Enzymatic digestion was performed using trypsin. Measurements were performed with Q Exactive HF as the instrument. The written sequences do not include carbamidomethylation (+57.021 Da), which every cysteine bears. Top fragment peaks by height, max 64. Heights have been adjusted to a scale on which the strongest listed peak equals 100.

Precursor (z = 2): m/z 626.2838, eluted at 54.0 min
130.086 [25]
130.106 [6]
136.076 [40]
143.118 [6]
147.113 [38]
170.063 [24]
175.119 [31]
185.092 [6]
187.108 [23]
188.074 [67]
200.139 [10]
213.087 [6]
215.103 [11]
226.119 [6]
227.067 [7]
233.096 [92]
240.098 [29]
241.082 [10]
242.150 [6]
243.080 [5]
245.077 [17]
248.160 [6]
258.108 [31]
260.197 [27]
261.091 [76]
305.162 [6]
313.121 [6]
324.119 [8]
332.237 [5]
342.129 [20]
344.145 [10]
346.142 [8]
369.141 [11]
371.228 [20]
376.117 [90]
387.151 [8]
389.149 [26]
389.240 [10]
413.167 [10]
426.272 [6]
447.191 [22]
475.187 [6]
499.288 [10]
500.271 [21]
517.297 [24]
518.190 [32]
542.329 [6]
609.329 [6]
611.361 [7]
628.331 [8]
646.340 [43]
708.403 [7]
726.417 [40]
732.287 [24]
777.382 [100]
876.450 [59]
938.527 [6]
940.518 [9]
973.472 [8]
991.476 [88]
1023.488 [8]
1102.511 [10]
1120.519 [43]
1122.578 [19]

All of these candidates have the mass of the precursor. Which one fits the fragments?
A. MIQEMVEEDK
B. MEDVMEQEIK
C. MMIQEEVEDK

Pick B, MEDVMEQEIK. b and y ions that find a matching peak: 2 for A, 12 for B and 2 for C.

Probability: 99%
Assigned peaks:
147.113	y1
260.197	y2
389.240	y3
517.297	y4
646.340	y5
777.382	y6
876.450	y7
991.476	y8
1120.519	y9
261.091	b2
376.117	b3
475.187	b4
130.086	y1-NH3
371.228	y3-H2O
499.288	y4-H2O
500.271	y4-NH3
628.331	y5-H2O
973.472	y8-H2O
1102.511	y9-H2O
243.080	b2-H2O
233.096	a2
447.191	a4
187.108	int(DV-CO)
215.103	int(DV)
227.067	int(ED-H2O)
240.098	int(EQ-H2O)
245.077	int(ED)
258.108	int(EQ)
344.145	int(EDV)
346.142	int(DVM)
369.141	int(EQE-H2O)
387.151	int(EQE)
389.149	int(MEQ)
518.190	int(MEQE)